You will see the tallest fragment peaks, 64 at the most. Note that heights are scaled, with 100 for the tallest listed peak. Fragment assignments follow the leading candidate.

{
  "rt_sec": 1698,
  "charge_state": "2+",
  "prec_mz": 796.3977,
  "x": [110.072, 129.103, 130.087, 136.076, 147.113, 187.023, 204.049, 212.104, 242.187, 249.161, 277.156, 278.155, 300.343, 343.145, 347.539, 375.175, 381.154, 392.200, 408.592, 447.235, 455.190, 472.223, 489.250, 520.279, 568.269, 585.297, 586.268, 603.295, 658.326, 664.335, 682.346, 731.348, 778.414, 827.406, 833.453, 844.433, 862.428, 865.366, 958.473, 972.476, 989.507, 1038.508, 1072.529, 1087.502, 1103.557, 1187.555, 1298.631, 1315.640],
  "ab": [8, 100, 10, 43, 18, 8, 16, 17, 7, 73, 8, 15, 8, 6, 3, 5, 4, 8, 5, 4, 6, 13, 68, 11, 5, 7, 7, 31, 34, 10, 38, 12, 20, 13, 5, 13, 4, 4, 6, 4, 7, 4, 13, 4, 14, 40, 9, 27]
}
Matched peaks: 129.103 y1-H2O, 130.087 y1-NH3, 136.076 immonium Y, 147.113 y1, 212.104 internal-NP, 242.187 internal-IK, 249.161 a2, 277.156 b2, 278.155 y2, 343.145 internal-PNM, 375.175 y3-NH3, 392.200 y3, 472.223 y4-NH3, 489.250 y4, 520.279 b4, 586.268 y5-NH3, 603.295 y5, 658.326 y11^2+, 731.348 y6, 827.406 y7-NH3, 844.433 y7, 958.473 y8, 972.476 b8-NH3, 989.507 b8, 1072.529 y9, 1103.557 b9, 1187.555 y10, 1298.631 y11-NH3, 1315.640 y11
Ranked matches:
1. YIKDNNLQNPNMK - 0.99
Theoretical neutral mass: 1590.7824 Da
Matched intensity: 79%
Backbone bonds with an ion: 11 of 12
Protein's organism: Plasmodium falciparum
Measured neutral mass: 1590.781 Da
Order taken from the database: Y1-I2

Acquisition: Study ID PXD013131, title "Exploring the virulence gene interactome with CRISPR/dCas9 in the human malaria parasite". The analysed material came from Plasmodium falciparum 3D7. Sample details: strain: 3D7. Protease for the digest: trypsin. The instrument was Q Exactive HF-X, and the fragmentation method was HCD.